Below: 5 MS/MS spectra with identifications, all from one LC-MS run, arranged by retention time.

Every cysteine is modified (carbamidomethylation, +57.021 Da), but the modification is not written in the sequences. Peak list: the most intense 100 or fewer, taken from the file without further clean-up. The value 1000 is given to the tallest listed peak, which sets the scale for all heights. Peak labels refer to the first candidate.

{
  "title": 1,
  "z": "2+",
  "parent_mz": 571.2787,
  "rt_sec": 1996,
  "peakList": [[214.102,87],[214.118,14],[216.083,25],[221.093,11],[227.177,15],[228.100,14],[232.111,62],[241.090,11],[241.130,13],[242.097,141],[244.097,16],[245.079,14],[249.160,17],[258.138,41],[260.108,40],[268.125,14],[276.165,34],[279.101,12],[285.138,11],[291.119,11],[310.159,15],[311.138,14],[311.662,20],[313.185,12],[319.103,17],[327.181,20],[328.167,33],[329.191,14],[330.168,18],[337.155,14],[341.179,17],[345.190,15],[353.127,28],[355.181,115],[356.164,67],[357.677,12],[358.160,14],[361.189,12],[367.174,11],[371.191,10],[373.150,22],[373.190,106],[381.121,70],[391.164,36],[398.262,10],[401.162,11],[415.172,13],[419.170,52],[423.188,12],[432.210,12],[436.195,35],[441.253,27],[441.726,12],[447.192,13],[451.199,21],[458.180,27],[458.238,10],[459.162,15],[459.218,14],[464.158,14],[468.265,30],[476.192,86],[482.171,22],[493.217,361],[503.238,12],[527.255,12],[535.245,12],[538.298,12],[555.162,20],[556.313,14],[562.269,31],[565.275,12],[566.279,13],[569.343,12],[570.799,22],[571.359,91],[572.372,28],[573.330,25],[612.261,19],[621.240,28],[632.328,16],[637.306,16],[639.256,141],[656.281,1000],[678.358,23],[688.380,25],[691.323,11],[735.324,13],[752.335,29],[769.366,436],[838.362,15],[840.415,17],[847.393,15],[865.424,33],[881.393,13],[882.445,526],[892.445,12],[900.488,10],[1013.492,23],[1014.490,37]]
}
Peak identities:
| m/z | ion |
|---|---|
| 276.165 | y2+ +TR |
| 436.195 | y3+ +C |
| 493.217 | y4+ +G |
| 656.281 | y5+ +Y |
| 769.366 | y6+ +I |
| 882.445 | y7+ +L |
| 441.726 | y7++ |
| 1013.492 | y8+ +M |
| 260.108 | b2+ +QM |
| 373.190 | b3+ +L |
| 419.170 | y3-NH3+ |
| 476.192 | y4-NH3+ |
| 639.256 | y5-NH3+ |
| 752.335 | y6-NH3+ |
| 865.424 | y7-NH3+ |
| 242.097 | b2-H2O+ |
| 355.181 | b3-H2O+ |
| 356.164 | b3-NH3+ |
| 468.265 | b4-H2O+ |
| 232.111 | a2+ |
| 345.190 | a3+ |
| 562.269 | precursor-H2O++ |
| 221.093 | int(YG) |
| 227.177 | int(LI) |
| 381.121 | int(YGC) |
| 482.171 | int(YGCT) |
Suggested sequence: QMLIYGCTR
ID confidence: 0.99
Runners-up: n/a
Modified residues: only the fixed ones; Molecular formula: C48H80N14O14S2; Mass error: +0.8 ppm; Backbone bonds with an ion: 7 of 8; Neutral mass: 1140.543 Da

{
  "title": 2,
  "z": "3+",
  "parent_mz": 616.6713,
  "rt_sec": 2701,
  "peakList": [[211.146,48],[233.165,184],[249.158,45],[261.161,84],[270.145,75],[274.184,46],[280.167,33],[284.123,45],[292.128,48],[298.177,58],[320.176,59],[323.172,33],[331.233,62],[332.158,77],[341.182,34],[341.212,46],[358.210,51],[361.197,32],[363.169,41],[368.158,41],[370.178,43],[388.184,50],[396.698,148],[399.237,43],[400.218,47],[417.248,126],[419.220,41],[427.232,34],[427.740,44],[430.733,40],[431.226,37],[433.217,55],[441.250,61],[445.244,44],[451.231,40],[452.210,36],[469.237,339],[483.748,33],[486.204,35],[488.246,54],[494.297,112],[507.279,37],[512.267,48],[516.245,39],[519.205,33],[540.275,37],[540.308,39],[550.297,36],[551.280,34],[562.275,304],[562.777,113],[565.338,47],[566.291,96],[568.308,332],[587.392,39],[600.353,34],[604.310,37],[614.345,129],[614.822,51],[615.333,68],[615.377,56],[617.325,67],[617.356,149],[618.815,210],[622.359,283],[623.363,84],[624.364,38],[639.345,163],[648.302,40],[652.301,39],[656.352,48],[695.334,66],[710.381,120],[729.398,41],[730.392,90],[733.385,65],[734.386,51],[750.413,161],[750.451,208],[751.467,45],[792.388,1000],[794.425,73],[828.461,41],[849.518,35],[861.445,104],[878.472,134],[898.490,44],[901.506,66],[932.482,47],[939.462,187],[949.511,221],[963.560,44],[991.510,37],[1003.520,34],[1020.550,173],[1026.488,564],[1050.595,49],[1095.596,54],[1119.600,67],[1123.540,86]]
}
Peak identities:
| m/z | ion |
|---|---|
| 331.233 | y3+ +LAK |
| 494.297 | y4+ +Y |
| 565.338 | y5+ +A |
| 622.359 | y6+ +G |
| 750.413 | y7+ +Q |
| 878.472 | y8+ +Q |
| 949.511 | y9+ +A |
| 1020.550 | y10+ +A |
| 1119.600 | y11+ +V |
| 710.381 | y14++ +TAQ |
| 794.425 | y16++ +PA |
| 261.161 | b2+ +FL |
| 358.210 | b3+ +P |
| 729.398 | b7+ |
| 828.461 | b8+ +V |
| 733.385 | y7-NH3+ |
| 861.445 | y8-NH3+ |
| 431.226 | y8-NH3++ |
| 932.482 | y9-NH3+ |
| 1003.520 | y10-NH3+ |
| 233.165 | a2+ |
| 270.145 | int(PAT) |
| 292.128 | int(GAY) |
| 341.182 | int(PATA) |
| 400.218 | int(TAQV) |
| 469.237 | int(PATAQ) |
| 568.308 | int(PATAQV) |
| 623.363 | y6+ isotope |
| 624.364 | y6+ 2nd isotope |
| 734.386 | y7-NH3+ isotope |
Suggested sequence: FLPATAQVAAQQGAYLAK
ID confidence: 0.99
Runners-up: n/a
Modified residues: none; Molecular formula: C85H134N22O24; Mass error: -1.1 ppm; Backbone bonds with an ion: 12 of 17; Neutral mass: 1846.992 Da

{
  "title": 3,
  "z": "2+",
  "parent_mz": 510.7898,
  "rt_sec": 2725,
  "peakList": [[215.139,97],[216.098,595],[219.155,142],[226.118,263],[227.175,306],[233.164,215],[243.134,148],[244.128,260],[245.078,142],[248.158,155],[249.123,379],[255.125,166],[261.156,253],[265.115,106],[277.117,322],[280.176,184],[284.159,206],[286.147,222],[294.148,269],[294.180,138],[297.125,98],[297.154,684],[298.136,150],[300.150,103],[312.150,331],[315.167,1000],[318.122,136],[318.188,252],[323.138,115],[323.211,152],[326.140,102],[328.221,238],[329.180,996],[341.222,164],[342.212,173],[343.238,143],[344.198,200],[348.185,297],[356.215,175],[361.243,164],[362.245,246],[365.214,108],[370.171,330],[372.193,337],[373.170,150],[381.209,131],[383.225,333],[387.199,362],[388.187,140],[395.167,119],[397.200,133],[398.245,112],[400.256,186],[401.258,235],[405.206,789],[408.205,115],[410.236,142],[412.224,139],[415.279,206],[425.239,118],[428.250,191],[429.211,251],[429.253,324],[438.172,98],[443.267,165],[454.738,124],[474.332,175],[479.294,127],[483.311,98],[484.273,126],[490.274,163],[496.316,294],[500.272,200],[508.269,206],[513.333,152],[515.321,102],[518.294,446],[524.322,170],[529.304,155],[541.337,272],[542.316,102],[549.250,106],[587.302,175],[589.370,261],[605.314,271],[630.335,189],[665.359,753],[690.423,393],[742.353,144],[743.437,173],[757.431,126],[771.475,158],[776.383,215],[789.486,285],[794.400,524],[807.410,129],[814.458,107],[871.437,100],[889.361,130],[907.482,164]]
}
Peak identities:
| m/z | ion |
|---|---|
| 261.156 | y2+ +NK |
| 348.185 | y3+ +S |
| 405.206 | y4+ +G |
| 518.294 | y5+ +L |
| 665.359 | y6+ +F |
| 794.400 | y7+ +E |
| 907.482 | y8+ +L |
| 227.175 | b2+ +IL |
| 356.215 | b3+ +E |
| 244.128 | y2-NH3+ |
| 387.199 | y4-H2O+ |
| 500.272 | y5-H2O+ |
| 776.383 | y7-H2O+ |
| 328.221 | a3+ |
Suggested sequence: ILEFLGSNK
ID confidence: 0.99
Runners-up: n/a
Modified residues: none; Molecular formula: C47H77N11O14; Mass error: -0.1 ppm; Backbone bonds with an ion: 7 of 8; Neutral mass: 1019.565 Da

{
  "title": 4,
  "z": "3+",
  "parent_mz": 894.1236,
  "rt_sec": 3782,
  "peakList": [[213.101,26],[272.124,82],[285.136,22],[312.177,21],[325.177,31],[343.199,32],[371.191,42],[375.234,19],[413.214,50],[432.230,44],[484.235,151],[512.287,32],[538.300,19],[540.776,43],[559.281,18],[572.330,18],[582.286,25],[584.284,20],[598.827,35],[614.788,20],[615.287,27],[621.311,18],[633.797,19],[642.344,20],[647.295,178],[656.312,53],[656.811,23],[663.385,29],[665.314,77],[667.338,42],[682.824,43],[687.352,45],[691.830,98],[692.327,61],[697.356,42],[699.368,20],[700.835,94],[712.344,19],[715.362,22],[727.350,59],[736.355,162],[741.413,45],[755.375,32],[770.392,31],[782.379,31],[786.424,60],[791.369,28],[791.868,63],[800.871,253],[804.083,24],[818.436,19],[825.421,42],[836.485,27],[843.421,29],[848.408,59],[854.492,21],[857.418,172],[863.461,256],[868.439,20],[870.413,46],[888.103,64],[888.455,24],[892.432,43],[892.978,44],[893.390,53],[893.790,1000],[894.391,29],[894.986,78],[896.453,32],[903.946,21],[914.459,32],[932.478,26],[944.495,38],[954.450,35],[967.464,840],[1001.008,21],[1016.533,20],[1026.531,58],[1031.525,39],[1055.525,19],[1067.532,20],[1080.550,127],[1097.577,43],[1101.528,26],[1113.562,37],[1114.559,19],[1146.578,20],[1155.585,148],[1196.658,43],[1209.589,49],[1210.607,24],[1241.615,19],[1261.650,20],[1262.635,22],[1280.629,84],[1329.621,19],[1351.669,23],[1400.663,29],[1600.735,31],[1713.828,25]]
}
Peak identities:
| m/z | ion |
|---|---|
| 312.177 | y2+ +HR |
| 572.330 | y4+ +FL |
| 687.352 | y5+ +D |
| 786.424 | y6+ +V |
| 944.495 | y8+ +SA |
| 1031.525 | y9+ +S |
| 682.824 | y12++ +DFA |
| 782.379 | y14++ +QA |
| 888.455 | y16++ +VI |
| 1155.585 | y21++ |
| 1262.635 | y23++ +DV |
| 272.124 | b3+ +GVD |
| 371.191 | b4+ +V |
| 582.286 | b6+ +PN |
| 825.421 | b16++ |
| 1146.578 | y21-H2O++ |
| 903.946 | b18-NH3++ |
| 343.199 | a4+ |
Suggested sequence: GVDVPNVSHVIQADFASSAVDFLHR
ID confidence: 0.99
Runners-up: n/a
Modified residues: none; Molecular formula: C119H182N34O37; Mass error: +3.2 ppm; Backbone bonds with an ion: 13 of 24; Neutral mass: 2679.349 Da

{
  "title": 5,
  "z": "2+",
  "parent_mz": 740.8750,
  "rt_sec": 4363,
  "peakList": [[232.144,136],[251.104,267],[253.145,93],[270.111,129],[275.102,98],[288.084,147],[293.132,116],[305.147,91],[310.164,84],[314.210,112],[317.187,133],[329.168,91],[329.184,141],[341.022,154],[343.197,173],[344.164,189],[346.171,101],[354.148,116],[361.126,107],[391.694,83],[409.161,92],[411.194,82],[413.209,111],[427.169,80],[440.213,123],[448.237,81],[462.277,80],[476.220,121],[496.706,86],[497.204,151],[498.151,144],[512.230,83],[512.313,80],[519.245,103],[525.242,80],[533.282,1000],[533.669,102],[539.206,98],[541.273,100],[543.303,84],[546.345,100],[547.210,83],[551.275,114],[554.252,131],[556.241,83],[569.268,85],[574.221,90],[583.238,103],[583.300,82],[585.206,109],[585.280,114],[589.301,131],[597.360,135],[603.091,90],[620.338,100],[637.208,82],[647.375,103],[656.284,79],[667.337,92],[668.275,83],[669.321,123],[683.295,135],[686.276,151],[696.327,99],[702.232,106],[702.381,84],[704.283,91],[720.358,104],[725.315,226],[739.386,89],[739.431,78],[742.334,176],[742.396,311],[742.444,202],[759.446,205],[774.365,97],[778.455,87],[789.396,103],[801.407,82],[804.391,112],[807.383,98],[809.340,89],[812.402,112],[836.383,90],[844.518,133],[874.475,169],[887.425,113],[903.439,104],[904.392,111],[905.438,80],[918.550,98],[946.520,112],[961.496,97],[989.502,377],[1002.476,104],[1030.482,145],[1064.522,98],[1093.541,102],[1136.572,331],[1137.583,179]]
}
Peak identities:
| m/z | ion |
|---|---|
| 533.282 | y5+ |
| 759.446 | y7+ +LI |
| 874.475 | y8+ +D |
| 989.502 | y9+ +D |
| 1136.572 | y10+ +F |
| 704.283 | b7-H2O+ |
| 1137.583 | y10+ isotope |
Suggested sequence: GSSIFDDLIPGFGR
ID confidence: 0.90
Runners-up: n/a
Modified residues: none; Molecular formula: C67H101N17O21; Mass error: -0.2 ppm; Backbone bonds with an ion: 5 of 13; Neutral mass: 1479.735 Da

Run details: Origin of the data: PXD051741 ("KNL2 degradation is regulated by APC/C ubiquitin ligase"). In terms of species, the sample is from Arabidopsis thaliana. The study asks how the kinetochore protein KNL2 is degraded in Arabidopsis and tests the role of the APC/C ubiquitin ligase. Tagged KNL2 was affinity-purified from Arabidopsis suspension cells, and the co-purified proteins were identified by gel-based LC-MS/MS to find interaction partners, including ubiquitin-pathway proteins. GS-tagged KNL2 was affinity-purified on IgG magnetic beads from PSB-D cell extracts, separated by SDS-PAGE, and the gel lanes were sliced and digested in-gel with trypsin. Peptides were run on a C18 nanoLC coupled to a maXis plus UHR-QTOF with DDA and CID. Recorded for this sample: extract: IgG bead affinity purification, in-gel tryptic digest. The digest was prepared with trypsin. Instrument: maXis.